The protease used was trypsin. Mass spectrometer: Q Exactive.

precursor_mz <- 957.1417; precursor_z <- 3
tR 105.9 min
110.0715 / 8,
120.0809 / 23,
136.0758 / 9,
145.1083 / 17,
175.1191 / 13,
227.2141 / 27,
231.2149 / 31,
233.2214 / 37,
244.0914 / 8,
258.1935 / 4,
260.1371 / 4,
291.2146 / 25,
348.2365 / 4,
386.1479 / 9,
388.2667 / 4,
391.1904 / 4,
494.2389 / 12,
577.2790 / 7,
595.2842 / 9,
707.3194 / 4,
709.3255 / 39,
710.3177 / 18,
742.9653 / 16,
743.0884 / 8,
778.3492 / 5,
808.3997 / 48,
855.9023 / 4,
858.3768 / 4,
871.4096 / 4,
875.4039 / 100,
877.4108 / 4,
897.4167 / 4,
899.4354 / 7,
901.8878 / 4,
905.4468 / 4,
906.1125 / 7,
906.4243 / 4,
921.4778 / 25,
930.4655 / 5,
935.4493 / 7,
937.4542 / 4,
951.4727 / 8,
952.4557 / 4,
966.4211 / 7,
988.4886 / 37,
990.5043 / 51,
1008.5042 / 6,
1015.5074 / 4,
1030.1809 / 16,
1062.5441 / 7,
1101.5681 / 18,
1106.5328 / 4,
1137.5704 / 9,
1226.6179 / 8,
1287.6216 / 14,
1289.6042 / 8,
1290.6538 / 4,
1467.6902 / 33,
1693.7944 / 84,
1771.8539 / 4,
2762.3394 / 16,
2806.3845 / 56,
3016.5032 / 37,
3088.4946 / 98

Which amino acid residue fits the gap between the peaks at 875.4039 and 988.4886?
Difference 113.0847, in line with leucine or isoleucine (L/I) (residue mass 113.0841).

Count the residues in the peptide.
24 residues long.

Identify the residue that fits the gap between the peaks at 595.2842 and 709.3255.
The distance between the peaks is 114.0413, which fits the residue mass of asparagine (N), 114.0429.

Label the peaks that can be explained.
175.1191 → y1 +R
391.1904 → y3 +SE
778.3492 → y6 +C[Carbamidomethyl]QV
875.4039 → y7 +P
988.4886 → y8 +L
1101.5681 → y9 +I
1287.6216 → y11 +GE
260.1371 → b1 +[iTRAQ4plex]-D
494.2389 → b3 +YA
595.2842 → b4 +T
709.3255 → b5 +N
808.3997 → b6 +V
921.4778 → b7 +L
1008.5042 → b8 +S
1226.6179 → b10 +FA
858.3768 → y7-NH3
577.2790 → b4-H2O
990.5043 → b8-H2O
1137.5704 → b9-H2O
951.4727 → precursor-NH3³⁺
244.0914 → internal NE
386.1479 → internal PC[Carbamidomethyl]Q
120.0809 → Imm-F
136.0758 → Imm-Y
145.1083 → cleaved tag

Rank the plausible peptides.
[iTRAQ4plex]-DYATNVLSFALNEGEILPC[Carbamidomethyl]QVSER (almost certain)

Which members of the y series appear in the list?
y1, y3, y6, y7, y8, y9 and y11.

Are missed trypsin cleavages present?
Count: 0.